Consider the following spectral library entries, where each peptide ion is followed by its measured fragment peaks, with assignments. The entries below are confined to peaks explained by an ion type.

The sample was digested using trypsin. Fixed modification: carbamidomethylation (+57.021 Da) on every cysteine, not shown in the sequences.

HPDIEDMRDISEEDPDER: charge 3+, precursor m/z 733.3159
110.071 : 5825 immonium H
175.119 : 1659 y1
213.087 : 1531 int PD
235.118 : 4272 b2
287.135 : 286 y2-NH3
304.161 : 9999 y2
332.135 : 1437 b3-H2O
516.240 : 8114 y4
570.238 : 617 int PDIED
631.266 : 577 y5
687.626 : 649 y17 3+
689.286 : 1976 b6-H2O
707.294 : 1167 b6
727.310 : 3235 parent-H2O 3+
746.321 : 4409 y12 2+
803.833 : 735 y13 2+
832.844 : 2286 b14-H2O 2+
841.848 : 973 b14 2+
842.350 : 1100 b14 2+ isotope
868.357 : 488 y14 2+
924.897 : 1356 y15 2+
925.399 : 1819 y15 2+ isotope
938.883 : 1487 b16-H2O 2+
947.891 : 279 b16 2+
948.389 : 534 b16 2+ isotope
973.896 : 482 y16-NH3 2+
982.412 : 1838 y16 2+
1030.937 : 3098 y17 2+
Estimated confidence: 0.99

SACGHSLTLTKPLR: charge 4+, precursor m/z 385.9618
110.071 : 3542 immonium H
131.081 : 7824 a2
133.043 : 925 immonium C(cam)
158.092 : 951 y1-NH3
159.076 : 2185 b2
175.119 : 9999 y1
193.131 : 2690 y3 2+
271.175 : 1064 y2-NH3
288.202 : 2635 y2
355.117 : 911 int CGH
367.244 : 949 y3-H2O
368.228 : 3560 y3-NH3
389.239 : 1043 y10 3+
414.767 : 858 y7 2+
461.589 : 1057 y12 3+
513.349 : 2878 y4
611.865 : 884 y11 2+
614.397 : 4609 y5
727.479 : 1465 y6
828.530 : 1479 y7
1028.642 : 851 y9
Estimated confidence: 0.99

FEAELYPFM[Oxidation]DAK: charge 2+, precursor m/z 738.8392
102.055 : 666 immonium E
120.081 : 6645 immonium F
129.102 : 2163 y1-H2O
130.086 : 1102 y1-NH3
136.075 : 3518 immonium Y
147.112 : 2043 y1
173.091 : 779 int EA-CO
201.086 : 2264 int EA
201.123 : 797 y2-NH3
215.138 : 856 int EL-CO
218.149 : 1263 y2
243.133 : 803 int EL
249.123 : 6850 a2
277.117 : 7983 b2
312.118 : 559 int EAE-H2O
314.170 : 1594 int AEL
330.126 : 774 int EAE
348.154 : 3144 b3
392.163 : 942 int PFM[Oxidation]
416.213 : 964 y4-CH4SO
477.197 : 1526 b4
480.211 : 1208 y4
507.189 : 1544 int PFM[Oxidation]D
563.281 : 606 y5-CH4SO
578.225 : 838 int PFM[Oxidation]DA
627.278 : 558 y5
660.332 : 5517 y6-CH4SO
724.330 : 9999 y6
823.395 : 3120 y7-CH4SO
869.379 : 562 y7-H2O
887.393 : 4079 y7
936.477 : 1527 y8-CH4SO
1065.519 : 601 y9-CH4SO
1129.516 : 878 y9
1136.559 : 1553 y10-CH4SO
1200.555 : 1693 y10
Estimated confidence: 0.99